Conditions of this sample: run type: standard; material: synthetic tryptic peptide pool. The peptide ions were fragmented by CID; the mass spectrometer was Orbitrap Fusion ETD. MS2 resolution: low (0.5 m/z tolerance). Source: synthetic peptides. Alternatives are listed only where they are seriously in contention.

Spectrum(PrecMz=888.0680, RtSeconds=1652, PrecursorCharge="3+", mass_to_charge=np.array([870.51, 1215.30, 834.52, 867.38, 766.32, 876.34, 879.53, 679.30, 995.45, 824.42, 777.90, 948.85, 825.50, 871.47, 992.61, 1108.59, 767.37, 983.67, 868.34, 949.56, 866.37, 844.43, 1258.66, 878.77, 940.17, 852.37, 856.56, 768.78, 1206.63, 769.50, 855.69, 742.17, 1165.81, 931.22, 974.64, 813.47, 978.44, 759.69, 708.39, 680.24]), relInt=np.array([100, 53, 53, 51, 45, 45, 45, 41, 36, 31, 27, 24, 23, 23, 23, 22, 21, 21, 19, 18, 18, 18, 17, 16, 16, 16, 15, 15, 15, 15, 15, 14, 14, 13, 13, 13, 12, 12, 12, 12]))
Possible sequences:
- NDTGNDHPISVSTSEIQTSGC[Carbamidomethyl]EVSK	very likely
Chemical formula: C106H172N32O46S
Theoretical neutral mass: 2661.1824 Da
Intensity explained: 49%
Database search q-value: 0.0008
Residues the ladder does not order: N1-E15, G20-V23
Assignments: 1215.30 [b23++]; 834.52 [b16++]; 867.38 [y8]; 766.32 [y7]; 679.30 [y6]; 995.45 [y9]; 777.90 [b15++]; 948.85 [b18++]; 992.61 [b19++]; 1108.59 [y10]; 767.37 [y7 isotope]; 983.67 [b19-H2O++]; 868.34 [y8 isotope]; 1258.66 [b24++]; 768.78 [b15-H2O++]; 978.44 [y9-NH3]; 680.24 [y6 isotope]